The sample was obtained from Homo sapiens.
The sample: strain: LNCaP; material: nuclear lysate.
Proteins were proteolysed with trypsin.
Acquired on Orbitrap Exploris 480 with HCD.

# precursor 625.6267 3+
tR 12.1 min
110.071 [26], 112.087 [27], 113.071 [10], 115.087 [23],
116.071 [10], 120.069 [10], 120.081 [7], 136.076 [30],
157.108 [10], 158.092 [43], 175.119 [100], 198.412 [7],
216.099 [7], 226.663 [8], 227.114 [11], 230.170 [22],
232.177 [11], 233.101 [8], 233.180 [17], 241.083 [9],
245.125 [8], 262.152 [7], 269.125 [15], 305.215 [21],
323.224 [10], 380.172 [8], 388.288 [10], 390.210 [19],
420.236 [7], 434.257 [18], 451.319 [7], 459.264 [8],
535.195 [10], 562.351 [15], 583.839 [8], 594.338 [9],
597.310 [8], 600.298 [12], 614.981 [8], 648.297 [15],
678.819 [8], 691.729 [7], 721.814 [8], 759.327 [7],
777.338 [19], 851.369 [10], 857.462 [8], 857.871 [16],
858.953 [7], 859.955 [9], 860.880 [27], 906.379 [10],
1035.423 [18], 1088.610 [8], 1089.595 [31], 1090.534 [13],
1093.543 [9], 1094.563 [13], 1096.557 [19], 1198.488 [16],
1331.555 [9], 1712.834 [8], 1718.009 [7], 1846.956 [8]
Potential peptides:
1. [+304.2071]-ESRYEEEEEQSR (99%)
Intensity explained: 42% | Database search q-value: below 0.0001 | Taxon: Homo sapiens | Neutral mass: 1873.858 Da | Order not fixed by the main ion series: S2-R3
Interpreted peaks:
mz,ion
175.119,y1
262.152,y2
390.210,y3
648.297,y5
777.338,y6
906.379,y7
1035.423,y8
1198.488,y9
434.257,b1
678.819,b8²⁺
157.108,y1-H2O
158.092,y1-NH3
245.125,y2-NH3
759.327,y6-H2O
380.172,y6-H2O²⁺
112.087,imm(R-NH3)
136.076,imm(Y)
305.215,cleaved tag